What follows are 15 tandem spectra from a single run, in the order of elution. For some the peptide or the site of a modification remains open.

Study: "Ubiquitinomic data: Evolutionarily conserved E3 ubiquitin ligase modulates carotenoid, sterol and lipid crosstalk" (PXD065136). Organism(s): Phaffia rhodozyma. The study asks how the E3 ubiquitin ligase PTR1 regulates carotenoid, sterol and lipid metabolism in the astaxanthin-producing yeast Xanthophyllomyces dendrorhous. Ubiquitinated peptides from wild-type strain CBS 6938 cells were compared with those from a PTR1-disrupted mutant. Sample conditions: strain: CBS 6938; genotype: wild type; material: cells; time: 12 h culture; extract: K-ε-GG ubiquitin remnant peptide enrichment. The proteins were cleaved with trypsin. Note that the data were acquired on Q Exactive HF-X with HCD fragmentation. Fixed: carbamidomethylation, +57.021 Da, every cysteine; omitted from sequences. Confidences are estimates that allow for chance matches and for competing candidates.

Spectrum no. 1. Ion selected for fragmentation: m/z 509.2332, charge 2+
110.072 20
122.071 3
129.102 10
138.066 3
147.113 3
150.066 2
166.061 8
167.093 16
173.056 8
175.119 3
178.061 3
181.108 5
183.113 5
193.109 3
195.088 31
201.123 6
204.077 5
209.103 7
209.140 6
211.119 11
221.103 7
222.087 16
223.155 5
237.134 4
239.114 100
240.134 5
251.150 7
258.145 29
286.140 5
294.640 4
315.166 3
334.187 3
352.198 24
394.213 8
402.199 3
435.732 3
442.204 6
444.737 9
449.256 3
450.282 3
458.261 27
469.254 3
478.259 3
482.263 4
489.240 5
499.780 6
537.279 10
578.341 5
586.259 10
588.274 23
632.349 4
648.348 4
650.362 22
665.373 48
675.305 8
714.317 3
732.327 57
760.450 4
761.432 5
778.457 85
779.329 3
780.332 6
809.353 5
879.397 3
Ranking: no peptide assigned

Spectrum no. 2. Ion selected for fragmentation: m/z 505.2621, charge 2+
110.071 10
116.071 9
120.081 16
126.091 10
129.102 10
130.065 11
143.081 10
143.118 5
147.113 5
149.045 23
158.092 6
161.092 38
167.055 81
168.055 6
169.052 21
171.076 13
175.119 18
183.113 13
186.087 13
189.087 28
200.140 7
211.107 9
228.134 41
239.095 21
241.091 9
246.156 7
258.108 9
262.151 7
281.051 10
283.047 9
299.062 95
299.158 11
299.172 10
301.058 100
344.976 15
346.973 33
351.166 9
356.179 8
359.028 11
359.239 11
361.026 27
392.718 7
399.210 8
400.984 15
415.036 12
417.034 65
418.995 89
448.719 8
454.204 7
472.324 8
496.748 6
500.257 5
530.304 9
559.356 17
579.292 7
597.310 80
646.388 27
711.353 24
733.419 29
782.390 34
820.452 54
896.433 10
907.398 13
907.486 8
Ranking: no reliable match
Seems to contain ions of: TSSSSSLIAR (2+, m/z 504.77): y1 175.119, b2 189.087, y2 246.156, y3 359.239, y4 472.324, y5 559.356, y6 646.388, y7 733.419, y8 820.452, y9 907.486

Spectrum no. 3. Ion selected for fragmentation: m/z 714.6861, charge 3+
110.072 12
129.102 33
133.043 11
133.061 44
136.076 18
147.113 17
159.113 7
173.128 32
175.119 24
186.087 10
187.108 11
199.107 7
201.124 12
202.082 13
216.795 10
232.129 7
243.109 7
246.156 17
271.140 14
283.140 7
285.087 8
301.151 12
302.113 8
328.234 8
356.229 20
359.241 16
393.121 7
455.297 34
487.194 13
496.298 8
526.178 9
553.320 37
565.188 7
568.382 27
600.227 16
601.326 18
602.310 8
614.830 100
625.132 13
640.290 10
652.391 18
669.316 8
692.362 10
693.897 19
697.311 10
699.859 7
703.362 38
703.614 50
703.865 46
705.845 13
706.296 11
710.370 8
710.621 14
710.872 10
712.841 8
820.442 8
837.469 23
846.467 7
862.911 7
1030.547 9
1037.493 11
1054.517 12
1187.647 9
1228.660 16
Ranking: not identified

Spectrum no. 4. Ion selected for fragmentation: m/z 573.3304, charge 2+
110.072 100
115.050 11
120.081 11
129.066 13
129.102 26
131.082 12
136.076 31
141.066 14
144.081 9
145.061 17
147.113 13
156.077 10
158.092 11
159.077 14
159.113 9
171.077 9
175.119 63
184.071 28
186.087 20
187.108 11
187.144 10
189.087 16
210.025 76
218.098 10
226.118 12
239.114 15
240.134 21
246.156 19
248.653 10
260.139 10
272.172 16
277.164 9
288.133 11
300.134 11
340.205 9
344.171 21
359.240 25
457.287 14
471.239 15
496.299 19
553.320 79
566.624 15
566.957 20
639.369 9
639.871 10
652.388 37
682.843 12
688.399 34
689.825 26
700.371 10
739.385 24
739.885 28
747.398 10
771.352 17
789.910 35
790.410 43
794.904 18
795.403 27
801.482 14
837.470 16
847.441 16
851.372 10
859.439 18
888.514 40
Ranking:
#1 ASVSLGK[+114.0429]LEK	90%
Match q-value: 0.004
Order not fixed by the main ion series: A1-S2, G6-E9
Assigned peaks:
110.072 100 ?
115.050 11 ?
120.081 11 ?
129.066 13 ?
129.102 26 y1-H2O
131.082 12 a2
136.076 31 ?
141.066 14 b2-H2O
144.081 9 ?
145.061 17 ?
147.113 13 y1
156.077 10 ?
158.092 11 ?
159.077 14 b2
159.113 9 ?
171.077 9 ?
175.119 63 ?
184.071 28 ?
186.087 20 ?
187.108 11 ?
187.144 10 ?
189.087 16 ?
210.025 76 ?
218.098 10 ?
226.118 12 ?
239.114 15 ?
240.134 21 b3-H2O
246.156 19 ?
248.653 10 ?
260.139 10 ?
272.172 16 ?
277.164 9 ?
288.133 11 ?
300.134 11 ?
340.205 9 ?
344.171 21 ?
359.240 25 ?
457.287 14 ?
471.239 15 ?
496.299 19 ?
553.320 79 ?
566.624 15 ?
566.957 20 ?
639.369 9 ?
639.871 10 ?
652.388 37 ?
682.843 12 ?
688.399 34 y5
689.825 26 ?
700.371 10 ?
739.385 24 ?
739.885 28 ?
747.398 10 ?
771.352 17 ?
789.910 35 ?
790.410 43 ?
794.904 18 ?
795.403 27 ?
801.482 14 y6
837.470 16 ?
847.441 16 ?
851.372 10 ?
859.439 18 ?
888.514 40 y7

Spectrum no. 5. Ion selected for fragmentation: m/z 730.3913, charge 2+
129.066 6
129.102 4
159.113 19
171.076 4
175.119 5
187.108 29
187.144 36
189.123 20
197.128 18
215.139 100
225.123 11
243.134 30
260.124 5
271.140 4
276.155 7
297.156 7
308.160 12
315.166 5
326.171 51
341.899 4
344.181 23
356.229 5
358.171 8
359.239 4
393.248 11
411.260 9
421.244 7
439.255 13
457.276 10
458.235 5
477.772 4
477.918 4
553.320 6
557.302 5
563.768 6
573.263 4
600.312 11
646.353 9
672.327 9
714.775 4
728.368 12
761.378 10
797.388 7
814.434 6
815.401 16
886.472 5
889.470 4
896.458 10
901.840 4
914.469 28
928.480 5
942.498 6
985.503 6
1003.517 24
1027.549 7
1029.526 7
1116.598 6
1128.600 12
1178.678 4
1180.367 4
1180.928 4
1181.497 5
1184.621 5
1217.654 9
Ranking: no confident match

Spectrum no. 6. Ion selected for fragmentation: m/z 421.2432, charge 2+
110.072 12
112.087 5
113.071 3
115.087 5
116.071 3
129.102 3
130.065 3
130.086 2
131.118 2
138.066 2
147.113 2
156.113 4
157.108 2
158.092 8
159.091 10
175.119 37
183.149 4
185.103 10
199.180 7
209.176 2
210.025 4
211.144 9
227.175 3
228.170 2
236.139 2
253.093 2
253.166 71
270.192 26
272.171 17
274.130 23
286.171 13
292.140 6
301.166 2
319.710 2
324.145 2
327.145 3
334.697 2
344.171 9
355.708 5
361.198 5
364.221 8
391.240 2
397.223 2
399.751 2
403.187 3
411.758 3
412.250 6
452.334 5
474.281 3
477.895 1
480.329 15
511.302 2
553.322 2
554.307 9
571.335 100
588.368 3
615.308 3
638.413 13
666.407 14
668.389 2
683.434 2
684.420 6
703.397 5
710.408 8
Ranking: no confident match

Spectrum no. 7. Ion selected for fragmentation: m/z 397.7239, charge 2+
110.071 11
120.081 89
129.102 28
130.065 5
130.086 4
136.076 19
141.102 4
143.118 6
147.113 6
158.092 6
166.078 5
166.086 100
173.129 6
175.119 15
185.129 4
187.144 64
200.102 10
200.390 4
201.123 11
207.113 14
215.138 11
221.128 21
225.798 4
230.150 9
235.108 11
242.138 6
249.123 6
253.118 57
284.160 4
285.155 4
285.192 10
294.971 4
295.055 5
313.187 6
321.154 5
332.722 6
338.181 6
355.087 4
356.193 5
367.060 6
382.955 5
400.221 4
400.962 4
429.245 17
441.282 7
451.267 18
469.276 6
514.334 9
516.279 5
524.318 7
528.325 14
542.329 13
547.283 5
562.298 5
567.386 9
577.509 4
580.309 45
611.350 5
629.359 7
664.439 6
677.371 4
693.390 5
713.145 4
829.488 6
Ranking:
#1 TKGAAISF	80%
Assigned peaks:
110.071 11 ?
120.081 89 imm. F
129.102 28 ?
130.065 5 ?
130.086 4 ?
136.076 19 ?
141.102 4 ?
143.118 6 ?
147.113 6 ?
158.092 6 ?
166.078 5 ?
166.086 100 y1
173.129 6 ?
175.119 15 ?
185.129 4 ?
187.144 64 ?
200.102 10 internal-GAA
200.390 4 ?
201.123 11 ?
207.113 14 ?
215.138 11 ?
221.128 21 ?
225.798 4 ?
230.150 9 b2
235.108 11 y2-H2O
242.138 6 ?
249.123 6 ?
253.118 57 y2
284.160 4 ?
285.155 4 ?
285.192 10 ?
294.971 4 ?
295.055 5 ?
313.187 6 internal-GAAI
321.154 5 ?
332.722 6 ?
338.181 6 ?
355.087 4 ?
356.193 5 ?
367.060 6 ?
382.955 5 ?
400.221 4 ?
400.962 4 ?
429.245 17 b5
441.282 7 ?
451.267 18 ?
469.276 6 ?
514.334 9 a6
516.279 5 ?
524.318 7 b6-H2O
528.325 14 ?
542.329 13 b6
547.283 5 y6-H2O
562.298 5 ?
567.386 9 ?
577.509 4 ?
580.309 45 ?
611.350 5 b7-H2O
629.359 7 b7
664.439 6 ?
677.371 4 ?
693.390 5 y7
713.145 4 ?
829.488 6 ?

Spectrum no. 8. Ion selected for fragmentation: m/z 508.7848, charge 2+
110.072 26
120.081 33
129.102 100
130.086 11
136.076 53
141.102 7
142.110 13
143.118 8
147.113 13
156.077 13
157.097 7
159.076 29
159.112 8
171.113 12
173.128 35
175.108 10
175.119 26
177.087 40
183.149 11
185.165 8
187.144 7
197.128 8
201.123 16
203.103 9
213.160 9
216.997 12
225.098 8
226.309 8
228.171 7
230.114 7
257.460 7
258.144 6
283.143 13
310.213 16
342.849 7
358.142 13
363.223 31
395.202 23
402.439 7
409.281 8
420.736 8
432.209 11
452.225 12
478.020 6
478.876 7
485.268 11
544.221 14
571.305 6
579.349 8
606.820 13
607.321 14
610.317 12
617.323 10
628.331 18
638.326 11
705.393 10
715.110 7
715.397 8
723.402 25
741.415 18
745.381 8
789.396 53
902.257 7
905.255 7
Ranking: no reliable match

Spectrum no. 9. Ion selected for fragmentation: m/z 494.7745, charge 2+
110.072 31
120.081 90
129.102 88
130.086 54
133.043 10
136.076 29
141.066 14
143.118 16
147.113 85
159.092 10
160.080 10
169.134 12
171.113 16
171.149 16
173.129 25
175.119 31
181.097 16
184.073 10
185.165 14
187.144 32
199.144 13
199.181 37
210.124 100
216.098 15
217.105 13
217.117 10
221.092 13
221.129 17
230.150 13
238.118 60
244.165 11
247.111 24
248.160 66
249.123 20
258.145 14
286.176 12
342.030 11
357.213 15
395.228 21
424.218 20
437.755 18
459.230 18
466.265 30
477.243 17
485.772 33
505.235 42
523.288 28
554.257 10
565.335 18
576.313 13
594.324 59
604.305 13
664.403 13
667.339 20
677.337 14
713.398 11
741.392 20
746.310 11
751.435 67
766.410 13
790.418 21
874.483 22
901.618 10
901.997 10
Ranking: unassigned

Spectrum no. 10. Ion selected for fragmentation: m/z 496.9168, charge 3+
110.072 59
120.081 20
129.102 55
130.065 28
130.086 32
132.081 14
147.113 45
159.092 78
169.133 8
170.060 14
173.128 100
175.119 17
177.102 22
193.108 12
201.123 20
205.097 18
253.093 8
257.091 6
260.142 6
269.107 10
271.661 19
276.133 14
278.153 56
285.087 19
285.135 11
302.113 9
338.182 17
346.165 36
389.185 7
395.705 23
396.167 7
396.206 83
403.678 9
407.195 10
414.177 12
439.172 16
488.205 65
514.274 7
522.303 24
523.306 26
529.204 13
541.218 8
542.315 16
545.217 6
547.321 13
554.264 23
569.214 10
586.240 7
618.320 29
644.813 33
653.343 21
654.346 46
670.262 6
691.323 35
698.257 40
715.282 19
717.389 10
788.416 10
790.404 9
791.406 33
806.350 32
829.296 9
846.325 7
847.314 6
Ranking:
#1 TVTCLAWDGPGRR	40%
Assigned peaks:
110.072 59 ?
120.081 20 ?
129.102 55 ?
130.065 28 ?
130.086 32 ?
132.081 14 ?
147.113 45 ?
159.092 78 imm. W
169.133 8 ?
170.060 14 ?
173.128 100 a2
175.119 17 y1
177.102 22 ?
193.108 12 ?
201.123 20 b2
205.097 18 ?
253.093 8 ?
257.091 6 ?
260.142 6 ?
269.107 10 ?
271.661 19 y5++
276.133 14 ?
278.153 56 ?
285.087 19 ?
285.135 11 ?
302.113 9 ?
338.182 17 ?
346.165 36 ?
389.185 7 ?
395.705 23 ?
396.167 7 ?
396.206 83 ?
403.678 9 ?
407.195 10 ?
414.177 12 ?
439.172 16 ?
488.205 65 ?
514.274 7 y9++
522.303 24 ?
523.306 26 ?
529.204 13 ?
541.218 8 ?
542.315 16 y5
545.217 6 ?
547.321 13 ?
554.264 23 ?
569.214 10 ?
586.240 7 ?
618.320 29 ?
644.813 33 y11++
653.343 21 ?
654.346 46 ?
670.262 6 ?
691.323 35 ?
698.257 40 ?
715.282 19 ?
717.389 10 ?
788.416 10 ?
790.404 9 ?
791.406 33 ?
806.350 32 ?
829.296 9 ?
846.325 7 ?
847.314 6 ?
Probable co-eluting peptide: TVHMSLFR (2+, m/z 495.76): b3 338.182, y4 522.303, y5 653.343, y6 790.404

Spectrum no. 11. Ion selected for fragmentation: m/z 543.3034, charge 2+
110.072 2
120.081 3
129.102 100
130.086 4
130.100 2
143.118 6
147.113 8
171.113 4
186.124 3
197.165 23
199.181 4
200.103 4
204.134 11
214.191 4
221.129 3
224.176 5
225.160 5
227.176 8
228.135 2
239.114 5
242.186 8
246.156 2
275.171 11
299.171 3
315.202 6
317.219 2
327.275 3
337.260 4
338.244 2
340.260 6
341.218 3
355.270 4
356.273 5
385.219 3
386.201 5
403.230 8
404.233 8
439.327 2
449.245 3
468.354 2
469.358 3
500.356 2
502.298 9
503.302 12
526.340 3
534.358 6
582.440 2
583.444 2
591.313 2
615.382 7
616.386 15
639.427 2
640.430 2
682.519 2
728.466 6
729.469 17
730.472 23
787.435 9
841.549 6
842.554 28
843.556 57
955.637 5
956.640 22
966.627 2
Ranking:
#1 GIQPVFEPAK	50%
Assigned peaks:
110.072 2 ?
120.081 3 imm. F
129.102 100 y1-H2O
130.086 4 y1-NH3
130.100 2 ?
143.118 6 a2
147.113 8 y1
171.113 4 b2
186.124 3 ?
197.165 23 ?
199.181 4 ?
200.103 4 ?
204.134 11 ?
214.191 4 ?
221.129 3 ?
224.176 5 ?
225.160 5 ?
227.176 8 ?
228.135 2 ?
239.114 5 ?
242.186 8 ?
246.156 2 ?
275.171 11 ?
299.171 3 b3
315.202 6 y3
317.219 2 ?
327.275 3 ?
337.260 4 ?
338.244 2 ?
340.260 6 ?
341.218 3 ?
355.270 4 ?
356.273 5 ?
385.219 3 y7-H2O++
386.201 5 ?
403.230 8 ?
404.233 8 ?
439.327 2 ?
449.245 3 y8-H2O++
468.354 2 ?
469.358 3 ?
500.356 2 ?
502.298 9 ?
503.302 12 ?
526.340 3 ?
534.358 6 ?
582.440 2 ?
583.444 2 ?
591.313 2 y5
615.382 7 ?
616.386 15 ?
639.427 2 ?
640.430 2 ?
682.519 2 ?
728.466 6 ?
729.469 17 ?
730.472 23 ?
787.435 9 y7
841.549 6 ?
842.554 28 ?
843.556 57 ?
955.637 5 ?
956.640 22 ?
966.627 2 ?
Probable co-eluting peptide: KIILLVQAGK (2+, m/z 541.87): y2 204.134, b2 242.186, y3 275.171, b3 355.270, y4 403.230, b4 468.354, y5 502.298, y6 615.382, y7 728.466, y8 841.549

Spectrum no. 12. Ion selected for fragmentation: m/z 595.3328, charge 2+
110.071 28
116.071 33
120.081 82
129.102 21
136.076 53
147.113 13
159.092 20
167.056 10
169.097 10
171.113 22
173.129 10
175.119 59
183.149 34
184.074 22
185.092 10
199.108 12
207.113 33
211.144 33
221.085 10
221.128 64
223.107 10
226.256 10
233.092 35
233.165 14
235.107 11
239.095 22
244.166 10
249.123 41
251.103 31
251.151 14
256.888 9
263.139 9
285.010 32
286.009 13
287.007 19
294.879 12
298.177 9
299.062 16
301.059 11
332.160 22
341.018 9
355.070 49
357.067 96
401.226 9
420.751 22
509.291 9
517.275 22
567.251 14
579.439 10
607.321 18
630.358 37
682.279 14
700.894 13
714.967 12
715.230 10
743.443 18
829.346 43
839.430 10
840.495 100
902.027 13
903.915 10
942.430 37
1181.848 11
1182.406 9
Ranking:
#1 YSVPLIINDR	98%
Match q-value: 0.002
Order not fixed by the main ion series: Y1-S2, I7-D9
Assigned peaks:
110.071 28 ?
116.071 33 ?
120.081 82 ?
129.102 21 ?
136.076 53 imm. Y
147.113 13 ?
159.092 20 ?
167.056 10 ?
169.097 10 ?
171.113 22 ?
173.129 10 ?
175.119 59 y1
183.149 34 ?
184.074 22 ?
185.092 10 ?
199.108 12 ?
207.113 33 ?
211.144 33 ?
221.085 10 ?
221.128 64 ?
223.107 10 a2
226.256 10 ?
233.092 35 b2-H2O
233.165 14 ?
235.107 11 ?
239.095 22 ?
244.166 10 ?
249.123 41 ?
251.103 31 b2
251.151 14 ?
256.888 9 ?
263.139 9 ?
285.010 32 ?
286.009 13 ?
287.007 19 ?
294.879 12 ?
298.177 9 ?
299.062 16 ?
301.059 11 ?
332.160 22 b3-H2O
341.018 9 ?
355.070 49 ?
357.067 96 ?
401.226 9 ?
420.751 22 y7++
509.291 9 ?
517.275 22 y4
567.251 14 ?
579.439 10 ?
607.321 18 ?
630.358 37 y5
682.279 14 ?
700.894 13 ?
714.967 12 ?
715.230 10 ?
743.443 18 y6
829.346 43 ?
839.430 10 ?
840.495 100 y7
902.027 13 ?
903.915 10 ?
942.430 37 ?
1181.848 11 ?
1182.406 9 ?
Probable co-eluting peptide: TFIFDYNDR (2+, m/z 595.78): b2 249.123, y4 567.251, y5 682.279, y6 829.346, y7 942.430

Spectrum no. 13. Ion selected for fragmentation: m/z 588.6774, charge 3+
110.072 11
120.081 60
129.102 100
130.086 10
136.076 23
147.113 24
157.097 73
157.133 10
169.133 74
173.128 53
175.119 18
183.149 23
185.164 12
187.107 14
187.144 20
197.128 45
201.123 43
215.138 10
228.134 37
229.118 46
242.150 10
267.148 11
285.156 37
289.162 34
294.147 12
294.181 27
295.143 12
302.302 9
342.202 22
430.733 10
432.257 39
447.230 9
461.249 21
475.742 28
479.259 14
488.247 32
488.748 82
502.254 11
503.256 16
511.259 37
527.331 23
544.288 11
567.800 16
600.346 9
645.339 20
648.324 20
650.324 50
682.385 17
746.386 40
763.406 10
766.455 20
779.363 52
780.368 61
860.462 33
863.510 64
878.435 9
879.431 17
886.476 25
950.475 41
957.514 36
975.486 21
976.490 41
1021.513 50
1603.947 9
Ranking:
#1 VELVFAK[+114.0429]PPAAPLAAR	90%
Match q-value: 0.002
Order not fixed by the main ion series: V1-E2, V4-K7, P9-A11, P12-A15
Assigned peaks:
110.072 11 ?
120.081 60 imm. F
129.102 100 ?
130.086 10 ?
136.076 23 ?
147.113 24 ?
157.097 73 ?
157.133 10 ?
169.133 74 ?
173.128 53 ?
175.119 18 y1
183.149 23 ?
185.164 12 ?
187.107 14 ?
187.144 20 ?
197.128 45 ?
201.123 43 a2
215.138 10 ?
228.134 37 ?
229.118 46 b2
242.150 10 ?
267.148 11 ?
285.156 37 ?
289.162 34 ?
294.147 12 ?
294.181 27 ?
295.143 12 ?
302.302 9 ?
342.202 22 b3
430.733 10 ?
432.257 39 y9++
447.230 9 ?
461.249 21 ?
475.742 28 ?
479.259 14 ?
488.247 32 ?
488.748 82 ?
502.254 11 ?
503.256 16 ?
511.259 37 ?
527.331 23 y5
544.288 11 ?
567.800 16 ?
600.346 9 ?
645.339 20 ?
648.324 20 ?
650.324 50 ?
682.385 17 ?
746.386 40 ?
763.406 10 ?
766.455 20 y8
779.363 52 ?
780.368 61 ?
860.462 33 ?
863.510 64 y9
878.435 9 ?
879.431 17 ?
886.476 25 ?
950.475 41 ?
957.514 36 ?
975.486 21 ?
976.490 41 ?
1021.513 50 ?
1603.947 9 ?

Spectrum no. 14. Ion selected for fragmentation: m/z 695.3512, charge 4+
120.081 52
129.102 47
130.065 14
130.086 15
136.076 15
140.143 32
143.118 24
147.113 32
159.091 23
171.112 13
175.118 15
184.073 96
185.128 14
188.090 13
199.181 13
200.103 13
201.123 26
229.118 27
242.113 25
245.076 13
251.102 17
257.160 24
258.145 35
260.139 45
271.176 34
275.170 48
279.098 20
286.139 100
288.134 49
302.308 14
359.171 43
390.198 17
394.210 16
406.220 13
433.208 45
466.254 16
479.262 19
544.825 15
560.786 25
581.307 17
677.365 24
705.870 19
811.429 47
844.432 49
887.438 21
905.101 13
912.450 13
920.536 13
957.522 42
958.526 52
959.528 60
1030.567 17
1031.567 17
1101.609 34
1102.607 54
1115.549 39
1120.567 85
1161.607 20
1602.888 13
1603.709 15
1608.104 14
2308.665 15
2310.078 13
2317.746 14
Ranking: no peptide assigned

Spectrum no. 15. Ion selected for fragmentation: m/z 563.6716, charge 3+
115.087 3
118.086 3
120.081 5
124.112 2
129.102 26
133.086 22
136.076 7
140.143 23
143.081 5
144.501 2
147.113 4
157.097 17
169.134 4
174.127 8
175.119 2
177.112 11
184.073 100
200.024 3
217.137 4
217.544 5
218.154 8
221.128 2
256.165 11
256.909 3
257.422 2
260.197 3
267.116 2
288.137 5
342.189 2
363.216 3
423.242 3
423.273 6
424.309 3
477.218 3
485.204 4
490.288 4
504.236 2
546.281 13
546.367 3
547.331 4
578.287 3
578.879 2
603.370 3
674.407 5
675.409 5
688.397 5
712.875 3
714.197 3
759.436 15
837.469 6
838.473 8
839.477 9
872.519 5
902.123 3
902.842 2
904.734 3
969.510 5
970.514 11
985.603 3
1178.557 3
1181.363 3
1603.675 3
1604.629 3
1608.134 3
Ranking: unassigned